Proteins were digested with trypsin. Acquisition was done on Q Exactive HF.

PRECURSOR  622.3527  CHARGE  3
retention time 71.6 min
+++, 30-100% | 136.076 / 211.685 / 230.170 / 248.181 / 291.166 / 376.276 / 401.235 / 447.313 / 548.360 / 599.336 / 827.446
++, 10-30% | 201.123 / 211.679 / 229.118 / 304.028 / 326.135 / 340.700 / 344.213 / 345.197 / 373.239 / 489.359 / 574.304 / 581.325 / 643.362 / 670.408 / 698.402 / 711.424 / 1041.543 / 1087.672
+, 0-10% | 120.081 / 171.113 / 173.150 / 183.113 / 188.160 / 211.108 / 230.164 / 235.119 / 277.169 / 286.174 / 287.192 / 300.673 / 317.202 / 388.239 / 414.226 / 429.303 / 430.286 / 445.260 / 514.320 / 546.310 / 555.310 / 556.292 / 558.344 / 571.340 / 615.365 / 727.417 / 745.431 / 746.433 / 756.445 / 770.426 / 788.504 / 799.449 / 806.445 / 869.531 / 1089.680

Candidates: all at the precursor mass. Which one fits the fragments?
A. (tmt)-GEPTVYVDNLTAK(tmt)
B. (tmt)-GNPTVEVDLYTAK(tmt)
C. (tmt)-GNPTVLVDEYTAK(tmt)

Choice B, (tmt)-GNPTVEVDLYTAK(tmt). b and y ions matched in the spectrum: 4 for A, 10 for B and 8 for C.

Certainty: very high, 99%
Fragment annotation: [(376.276, "y1"), (447.313, "y2"), (548.360, "y3"), (711.424, "y4"), (287.192, "b1"), (401.235, "b2"), (599.336, "b4"), (698.402, "b5"), (827.446, "b6"), (1041.543, "b8"), (429.303, "y2-H2O"), (430.286, "y2-NH3"), (581.325, "b4-H2O"), (373.239, "a2"), (571.340, "a4"), (670.408, "a5"), (799.449, "a6"), (183.113, "TV-H2O internal"), (201.123, "TV internal"), (211.108, "VE-H2O internal"), (229.118, "VE internal"), (136.076, "Y immonium"), (230.170, "cleaved tag")]
Looks chimeric with: (tmt)-NLGEILK(tmt), 2+, precursor 622.90. Ions: y2 489.359, b3 514.320, b4 643.362, b5 756.445, y5 788.504, b6 869.531